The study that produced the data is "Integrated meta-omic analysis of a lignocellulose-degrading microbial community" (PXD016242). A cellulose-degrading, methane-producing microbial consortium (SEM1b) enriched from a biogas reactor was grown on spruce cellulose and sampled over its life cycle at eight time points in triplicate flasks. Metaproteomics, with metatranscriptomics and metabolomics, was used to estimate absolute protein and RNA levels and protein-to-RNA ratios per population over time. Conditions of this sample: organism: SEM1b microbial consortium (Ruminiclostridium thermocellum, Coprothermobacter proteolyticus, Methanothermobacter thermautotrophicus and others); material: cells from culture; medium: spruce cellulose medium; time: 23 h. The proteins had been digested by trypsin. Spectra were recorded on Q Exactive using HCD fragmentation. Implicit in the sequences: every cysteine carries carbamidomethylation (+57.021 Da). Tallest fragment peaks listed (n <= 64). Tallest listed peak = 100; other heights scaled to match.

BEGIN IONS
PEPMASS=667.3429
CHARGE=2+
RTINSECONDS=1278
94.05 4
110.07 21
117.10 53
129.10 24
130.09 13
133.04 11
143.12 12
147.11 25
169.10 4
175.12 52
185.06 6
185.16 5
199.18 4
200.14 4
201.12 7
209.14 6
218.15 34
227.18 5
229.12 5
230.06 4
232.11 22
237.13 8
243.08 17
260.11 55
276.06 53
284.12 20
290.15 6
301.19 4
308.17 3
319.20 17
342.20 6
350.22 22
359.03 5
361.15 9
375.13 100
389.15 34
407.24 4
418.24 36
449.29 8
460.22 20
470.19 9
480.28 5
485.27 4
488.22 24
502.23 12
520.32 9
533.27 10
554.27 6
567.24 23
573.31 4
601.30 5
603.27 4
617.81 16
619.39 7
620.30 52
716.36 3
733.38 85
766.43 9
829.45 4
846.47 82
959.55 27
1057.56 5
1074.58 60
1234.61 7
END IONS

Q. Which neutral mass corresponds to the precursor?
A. 1332.671 Da. Working: subtract the proton mass 1.00728 from the m/z, then multiply by 2.

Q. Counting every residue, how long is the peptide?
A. A total of 11 residues.

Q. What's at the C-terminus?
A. R, arginine.

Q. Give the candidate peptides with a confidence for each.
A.
1) VCDIILSDKDR (confident)

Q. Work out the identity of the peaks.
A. {"375.13": "b3", "733.38": "y6", "846.47": "y7", "1074.58": "y9", "260.11": "b2", "276.06": "internal CD", "620.30": "y5", "175.12": "y1", "418.24": "y3", "389.15": "internal CDI", "959.55": "y8", "488.22": "b4", "232.11": "a2", "460.22": "a4", "617.81": "y10^2+", "502.23": "internal CDII", "133.04": "imm(C(cam))", "533.27": "y4", "1234.61": "y10", "201.12": "internal LS", "342.20": "internal DII", "290.15": "y2", "480.28": "y8^2+", "601.30": "b5", "229.12": "internal DI", "227.18": "internal II", "1057.56": "y9-NH3", "199.18": "internal II-CO", "573.31": "a5", "829.45": "y7-NH3", "603.27": "y5-NH3", "716.36": "y6-NH3"}

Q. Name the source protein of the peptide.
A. Aspartokinase (Cthe_1375, A3DF78, Acetivibrio thermocellus), residues 20 to 30.

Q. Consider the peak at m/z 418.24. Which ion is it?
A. The peak at m/z 418.24 is the ion y3, which here means the last 3 residues (KDR), charge 1+.